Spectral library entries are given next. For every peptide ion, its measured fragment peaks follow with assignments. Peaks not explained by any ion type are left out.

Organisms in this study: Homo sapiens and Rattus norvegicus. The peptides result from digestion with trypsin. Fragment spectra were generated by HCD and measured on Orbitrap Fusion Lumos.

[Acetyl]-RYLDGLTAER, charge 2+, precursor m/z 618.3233
136.0755,13.4 immonium Y
175.1185,63.6 y1
358.1715,17.9 y3-NH3
590.2938,79.7 b4
609.3184,43.9 parent-H2O 2+
609.8145,62.4 parent-NH3 2+
646.3523,100.0 y6
760.3938,16.8 b6
761.3820,43.9 y7
874.4609,37.3 y8
932.4905,23.1 b8
1037.5288,43.1 y9
1061.5260,36.8 b9
Assignment confidence: 90%